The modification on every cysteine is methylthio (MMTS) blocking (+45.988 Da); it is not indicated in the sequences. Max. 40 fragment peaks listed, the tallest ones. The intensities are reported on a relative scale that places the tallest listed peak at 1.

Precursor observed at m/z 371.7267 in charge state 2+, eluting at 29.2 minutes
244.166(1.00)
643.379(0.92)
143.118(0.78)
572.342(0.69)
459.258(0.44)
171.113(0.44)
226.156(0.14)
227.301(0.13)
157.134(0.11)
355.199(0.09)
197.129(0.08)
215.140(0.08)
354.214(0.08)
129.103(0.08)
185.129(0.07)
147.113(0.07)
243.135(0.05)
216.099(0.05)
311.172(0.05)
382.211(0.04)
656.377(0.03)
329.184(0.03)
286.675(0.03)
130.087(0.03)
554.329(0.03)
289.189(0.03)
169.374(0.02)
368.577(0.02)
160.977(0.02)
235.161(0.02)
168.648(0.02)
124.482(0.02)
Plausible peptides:
  VAISQPK, probability 99%
Mass error: +0.5 ppm; Bond coverage: 5 of 6
Fragment matches: y1-18 = 129.103, y1-17 = 130.087, a2 = 143.118, y1 = 147.113, int(AI-28) = 157.134, b2 = 171.113, int(AI) = 185.129, int(SQ) = 216.099, y2-18 = 226.156, y2 = 244.166, y5^2 = 286.675, int(ISQ-18) = 311.172, int(ISQ) = 329.184, y3-18 = 354.214, y3-17 = 355.199, y4 = 459.258, y5-18 = 554.329, y5 = 572.342, y6 = 643.379

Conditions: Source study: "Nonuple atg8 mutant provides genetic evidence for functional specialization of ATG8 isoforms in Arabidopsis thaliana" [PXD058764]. Sample species: Arabidopsis thaliana. Proteins were proteolysed with trypsin. How were the spectra acquired? On Orbitrap Exploris 480, using HCD.